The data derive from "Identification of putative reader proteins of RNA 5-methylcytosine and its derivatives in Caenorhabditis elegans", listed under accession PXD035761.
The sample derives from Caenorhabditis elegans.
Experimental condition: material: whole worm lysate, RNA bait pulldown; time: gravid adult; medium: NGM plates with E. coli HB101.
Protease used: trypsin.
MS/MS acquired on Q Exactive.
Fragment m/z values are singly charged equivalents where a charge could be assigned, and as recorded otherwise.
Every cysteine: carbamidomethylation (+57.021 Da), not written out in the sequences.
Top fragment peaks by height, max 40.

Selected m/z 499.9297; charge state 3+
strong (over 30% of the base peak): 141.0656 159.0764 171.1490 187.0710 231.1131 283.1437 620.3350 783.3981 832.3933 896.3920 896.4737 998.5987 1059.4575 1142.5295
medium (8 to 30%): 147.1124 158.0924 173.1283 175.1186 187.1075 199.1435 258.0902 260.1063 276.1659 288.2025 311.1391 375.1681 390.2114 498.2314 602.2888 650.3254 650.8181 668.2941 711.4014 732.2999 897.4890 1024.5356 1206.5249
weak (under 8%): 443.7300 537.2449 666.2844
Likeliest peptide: VVGSMQLYSTERK - confident
Modified residues: none
Calculated monoisotopic mass: 1496.7657 Da
Precursor mass error: +1.0 ppm
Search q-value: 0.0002
Species: Caenorhabditis elegans
Residues the ladder does not order: G3-M5, S9-R12
Fragment assignments:
a2: 171.1490
y6: 783.3981
y5: 620.3350
y7: 896.4737
y11^2: 650.3254
b2: 199.1435
y8: 1024.5356
y1: 147.1124
b6: 602.2888
VGSM internal: 375.1681